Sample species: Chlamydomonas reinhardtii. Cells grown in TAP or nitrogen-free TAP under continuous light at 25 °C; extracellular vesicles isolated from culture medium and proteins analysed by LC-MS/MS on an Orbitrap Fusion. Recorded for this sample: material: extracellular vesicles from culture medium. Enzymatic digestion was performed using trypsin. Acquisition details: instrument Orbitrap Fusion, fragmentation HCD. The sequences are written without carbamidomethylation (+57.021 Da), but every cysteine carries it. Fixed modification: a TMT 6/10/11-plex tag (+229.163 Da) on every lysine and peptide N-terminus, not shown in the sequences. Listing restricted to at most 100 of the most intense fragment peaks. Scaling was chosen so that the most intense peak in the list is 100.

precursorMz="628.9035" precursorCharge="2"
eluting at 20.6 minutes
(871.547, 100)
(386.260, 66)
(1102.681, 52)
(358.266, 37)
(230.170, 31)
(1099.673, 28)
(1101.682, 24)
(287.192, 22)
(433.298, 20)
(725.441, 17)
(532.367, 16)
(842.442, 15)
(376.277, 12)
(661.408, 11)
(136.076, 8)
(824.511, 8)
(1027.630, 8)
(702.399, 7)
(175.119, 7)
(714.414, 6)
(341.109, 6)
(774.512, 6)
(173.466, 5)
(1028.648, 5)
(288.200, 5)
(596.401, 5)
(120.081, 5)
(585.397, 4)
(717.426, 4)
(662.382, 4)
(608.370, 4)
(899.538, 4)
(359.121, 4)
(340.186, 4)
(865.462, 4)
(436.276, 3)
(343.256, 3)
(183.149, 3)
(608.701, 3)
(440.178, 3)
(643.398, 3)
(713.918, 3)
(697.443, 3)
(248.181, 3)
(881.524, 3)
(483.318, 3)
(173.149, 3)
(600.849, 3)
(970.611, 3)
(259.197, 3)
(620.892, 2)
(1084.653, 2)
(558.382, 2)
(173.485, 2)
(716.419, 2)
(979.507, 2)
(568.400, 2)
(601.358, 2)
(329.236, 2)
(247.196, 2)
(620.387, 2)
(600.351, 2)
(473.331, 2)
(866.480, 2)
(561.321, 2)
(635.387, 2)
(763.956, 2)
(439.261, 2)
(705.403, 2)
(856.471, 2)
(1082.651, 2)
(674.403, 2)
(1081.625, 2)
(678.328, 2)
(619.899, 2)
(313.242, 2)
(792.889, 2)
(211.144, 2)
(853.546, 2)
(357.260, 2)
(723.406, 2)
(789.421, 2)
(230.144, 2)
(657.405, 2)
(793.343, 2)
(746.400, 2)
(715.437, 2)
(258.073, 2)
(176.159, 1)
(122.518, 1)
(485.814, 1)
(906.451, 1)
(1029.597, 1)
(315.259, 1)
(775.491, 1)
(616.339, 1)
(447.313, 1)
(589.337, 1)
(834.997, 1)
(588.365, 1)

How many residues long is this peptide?
Peptide length = 8 residues.

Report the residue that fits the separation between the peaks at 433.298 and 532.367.
Delta = 99.069; match: valine (V) (residue mass 99.068).

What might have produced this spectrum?
GVPLEVGK - 99%

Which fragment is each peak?
376.277 y1; 433.298 y2; 532.367 y3; 661.408 y4; 871.547 y6; 436.276 y6^2; 970.611 y7; 485.814 y7^2; 287.192 b1; 386.260 b2; 483.318 b3; 596.401 b4; 725.441 b5; 824.511 b6; 881.524 b7; 643.398 y4-H2O; 853.546 y6-H2O; 259.197 a1; 358.266 a2; 568.400 a4; 697.443 a5; 619.899 prec-H2O^2; 620.387 prec-NH3^2; 183.149 int PL-CO; 211.144 int PL; 340.186 int PLE; 230.170 intact tag; 620.892 prec-NH3^2 iso1